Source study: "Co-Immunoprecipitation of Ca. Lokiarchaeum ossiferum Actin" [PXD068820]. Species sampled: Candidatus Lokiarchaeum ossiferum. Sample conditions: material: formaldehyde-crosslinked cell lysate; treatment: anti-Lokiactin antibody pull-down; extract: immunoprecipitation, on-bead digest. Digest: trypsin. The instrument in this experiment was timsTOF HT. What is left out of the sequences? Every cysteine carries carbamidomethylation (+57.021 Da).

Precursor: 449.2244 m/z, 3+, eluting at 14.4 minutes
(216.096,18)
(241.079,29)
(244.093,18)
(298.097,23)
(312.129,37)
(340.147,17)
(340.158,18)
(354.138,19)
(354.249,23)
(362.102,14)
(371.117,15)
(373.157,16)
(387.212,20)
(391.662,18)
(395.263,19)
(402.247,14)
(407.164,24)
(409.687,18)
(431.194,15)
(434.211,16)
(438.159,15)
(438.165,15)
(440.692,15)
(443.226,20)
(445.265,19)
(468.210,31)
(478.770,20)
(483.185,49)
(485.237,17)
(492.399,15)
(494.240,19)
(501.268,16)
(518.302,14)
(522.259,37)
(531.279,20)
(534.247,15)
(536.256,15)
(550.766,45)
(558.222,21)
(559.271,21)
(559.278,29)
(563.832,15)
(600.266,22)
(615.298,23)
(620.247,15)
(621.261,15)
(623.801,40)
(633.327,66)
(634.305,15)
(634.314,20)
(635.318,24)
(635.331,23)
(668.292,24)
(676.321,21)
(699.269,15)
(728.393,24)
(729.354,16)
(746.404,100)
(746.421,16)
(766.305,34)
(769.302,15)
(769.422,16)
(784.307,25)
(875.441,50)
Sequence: VEGGQEIDQDKK (high, 99%)
Modified residues: none
Formula: C55H92N16O23
Precursor mass error: -0.6 ppm
Matched intensity: 34%
Bonds covered: 6 of 11
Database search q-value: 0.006
Protein match: VWA domain-containing protein (NEF87_000413, A0ABY6HKT9)
Protein positions: 197-208
Taxon: Candidatus Lokiarchaeum
Precursor neutral mass: 1344.651 Da
Residues whose order the peaks leave open: G3-Q5, Q9-K12
Fragment matches:
(216.096,18) <?>
(241.079,29) <?>
(244.093,18) <internal-EGG>
(298.097,23) <?>
(312.129,37) <?>
(340.147,17) <?>
(340.158,18) <?>
(354.138,19) <?>
(354.249,23) <?>
(362.102,14) <?>
(371.117,15) <?>
(373.157,16) <?>
(387.212,20) <?>
(391.662,18) <?>
(395.263,19) <?>
(402.247,14) <?>
(407.164,24) <?>
(409.687,18) <?>
(431.194,15) <?>
(434.211,16) <?>
(438.159,15) <?>
(438.165,15) <?>
(440.692,15) <?>
(443.226,20) <p-H2O³⁺>
(445.265,19) <?>
(468.210,31) <?>
(478.770,20) <?>
(483.185,49) <?>
(485.237,17) <?>
(492.399,15) <?>
(494.240,19) <?>
(501.268,16) <y4-NH3>
(518.302,14) <y4>
(522.259,37) <y9-NH3²⁺>
(531.279,20) <?>
(534.247,15) <?>
(536.256,15) <?>
(550.766,45) <y10-NH3²⁺>
(558.222,21) <?>
(559.271,21) <?>
(559.278,29) <y10²⁺>
(563.832,15) <?>
(600.266,22) <b6>
(615.298,23) <y5-H2O>
(620.247,15) <?>
(621.261,15) <?>
(623.801,40) <y11²⁺>
(633.327,66) <y5>
(634.305,15) <?>
(634.314,20) <?>
(635.318,24) <?>
(635.331,23) <?>
(668.292,24) <?>
(676.321,21) <?>
(699.269,15) <?>
(728.393,24) <y6-H2O>
(729.354,16) <?>
(746.404,100) <y6>
(746.421,16) <?>
(766.305,34) <?>
(769.302,15) <?>
(769.422,16) <?>
(784.307,25) <?>
(875.441,50) <y7>